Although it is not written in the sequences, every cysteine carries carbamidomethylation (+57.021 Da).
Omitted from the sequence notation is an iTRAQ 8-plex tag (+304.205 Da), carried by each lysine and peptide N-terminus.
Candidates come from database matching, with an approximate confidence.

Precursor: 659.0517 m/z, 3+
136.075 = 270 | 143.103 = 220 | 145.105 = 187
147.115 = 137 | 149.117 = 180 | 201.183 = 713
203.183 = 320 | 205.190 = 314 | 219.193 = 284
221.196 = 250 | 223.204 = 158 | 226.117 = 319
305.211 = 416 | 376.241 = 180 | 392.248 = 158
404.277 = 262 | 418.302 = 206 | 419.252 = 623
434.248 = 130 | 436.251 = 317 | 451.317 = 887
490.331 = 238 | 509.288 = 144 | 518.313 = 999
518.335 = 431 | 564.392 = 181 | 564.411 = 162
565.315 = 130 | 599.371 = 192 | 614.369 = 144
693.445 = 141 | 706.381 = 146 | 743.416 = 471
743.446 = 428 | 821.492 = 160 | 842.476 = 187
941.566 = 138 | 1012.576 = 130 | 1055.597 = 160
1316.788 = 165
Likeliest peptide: NVPQVVNVQELK
ID confidence: 90%
Molecular formula: C74[13C]14H151N23[15N]2O25; Explained intensity: 31%; Backbone bonds with an ion: 8 of 11; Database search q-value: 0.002; Protein's organism: Felis catus
Annotation: y1 = 451.317; b1 = 419.252; b4 = 743.446; tag ion = 305.211; a2 = 490.331; y2 = 564.411; y4 = 821.492; b7 = 1055.597; y6-17^2+ = 509.288; y3 = 693.445; b6 = 941.566

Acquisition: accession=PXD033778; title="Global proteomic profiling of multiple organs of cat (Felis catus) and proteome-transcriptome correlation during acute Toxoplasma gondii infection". Organism of origin: Felis catus. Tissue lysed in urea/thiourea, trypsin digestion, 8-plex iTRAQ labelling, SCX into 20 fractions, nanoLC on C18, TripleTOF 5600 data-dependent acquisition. Sample details: time: 7 days post-infection. Proteolysis was carried out with trypsin. What were the spectra measured on? TripleTOF 5600.